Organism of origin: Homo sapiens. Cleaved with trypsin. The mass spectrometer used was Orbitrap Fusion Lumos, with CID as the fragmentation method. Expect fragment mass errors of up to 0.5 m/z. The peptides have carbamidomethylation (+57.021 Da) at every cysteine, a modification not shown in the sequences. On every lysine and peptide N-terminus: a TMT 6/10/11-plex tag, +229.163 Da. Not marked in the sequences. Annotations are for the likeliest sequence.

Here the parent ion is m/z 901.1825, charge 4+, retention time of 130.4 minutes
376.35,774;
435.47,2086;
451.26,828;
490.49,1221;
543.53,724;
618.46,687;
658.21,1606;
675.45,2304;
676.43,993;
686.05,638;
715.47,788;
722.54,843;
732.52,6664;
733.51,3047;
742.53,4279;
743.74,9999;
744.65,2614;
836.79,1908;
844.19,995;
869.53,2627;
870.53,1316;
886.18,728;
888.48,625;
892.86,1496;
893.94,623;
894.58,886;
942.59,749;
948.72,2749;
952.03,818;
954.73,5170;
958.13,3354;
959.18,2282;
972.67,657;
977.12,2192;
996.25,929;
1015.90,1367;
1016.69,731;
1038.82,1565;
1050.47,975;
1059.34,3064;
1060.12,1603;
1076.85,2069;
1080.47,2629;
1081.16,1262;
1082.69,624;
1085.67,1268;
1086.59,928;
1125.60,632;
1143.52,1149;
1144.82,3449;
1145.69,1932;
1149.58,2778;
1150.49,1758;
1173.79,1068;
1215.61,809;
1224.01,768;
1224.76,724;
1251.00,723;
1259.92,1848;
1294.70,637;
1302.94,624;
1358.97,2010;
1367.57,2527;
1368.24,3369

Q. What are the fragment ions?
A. 376.35 y1 +K; 490.49 y2 +N; 618.46 y3 +Q; 675.45 y4 +G; 732.52 y5 +G; 869.53 y6 +H; 435.47 y6^2; 722.54 y12^2; 844.19 y14^2 +NE; 1059.34 y18^2; 742.53 b5; 972.67 b7 +MV; 686.05 b10^2 +LRE; 743.74 b11^2 +D; 836.79 b13^2 +GE; 1015.90 b16^2 +DEN; 1080.47 b17^2 +E; 1144.82 b18^2 +E; 1302.94 b22^2; 1367.57 b23^2 +E; 715.47 y5-NH3; 1224.76 b9-NH3; 1085.67 y8 or b8; 676.43 y4 13C; 733.51 y5 13C; 870.53 y6 13C

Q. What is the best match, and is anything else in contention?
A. GNILDMVLREDGEDENEEGTASEHGGQNK
Conf.: 99%

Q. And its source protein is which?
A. Fanconi anemia group I protein (FANCI, Q9NVI1), residues 1291 to 1319.

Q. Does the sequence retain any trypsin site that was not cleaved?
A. 1, namely after R9.

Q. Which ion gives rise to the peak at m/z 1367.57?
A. m/z 1367.57: b23^2, the first 23 residues (GNILDMVLREDGEDENEEGTASE), charge 2+.

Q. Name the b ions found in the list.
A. b5, b7, b10, b11, b13, b16, b17, b18, b22 and b23.